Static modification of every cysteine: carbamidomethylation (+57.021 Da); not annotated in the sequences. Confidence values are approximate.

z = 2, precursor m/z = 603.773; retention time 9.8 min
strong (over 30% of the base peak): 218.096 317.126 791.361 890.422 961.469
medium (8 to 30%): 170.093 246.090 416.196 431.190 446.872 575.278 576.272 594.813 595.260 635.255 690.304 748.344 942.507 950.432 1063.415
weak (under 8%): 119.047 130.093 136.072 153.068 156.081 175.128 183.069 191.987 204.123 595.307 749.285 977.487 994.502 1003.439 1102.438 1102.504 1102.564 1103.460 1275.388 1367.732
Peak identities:
575.28 → y5
690.30 → y6 +D
791.36 → y7 +T
890.42 → y8 +V
961.47 → y9 +A
246.09 → b2 +NM
317.13 → b3 +A
416.20 → b4 +V
218.10 → a2
595.26 → precursor-NH3++
Peptide candidates: {"NMAVTDGEVDR": "99%"}
PTMs: none; Molecular formula: C47H79N15O20S; Theoretical neutral mass: 1205.5347 Da; Matched intensity: 61%

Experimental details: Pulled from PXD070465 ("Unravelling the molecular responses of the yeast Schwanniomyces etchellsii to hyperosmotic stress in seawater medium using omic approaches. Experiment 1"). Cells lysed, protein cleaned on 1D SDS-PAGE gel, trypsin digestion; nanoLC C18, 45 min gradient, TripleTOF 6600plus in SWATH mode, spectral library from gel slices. Conditions of this sample: organism: Schwanniomyces etchellsii; strain: CECT 11406; material: yeast cells. The peptides result from digestion with trypsin. Instrument = TripleTOF 6600+.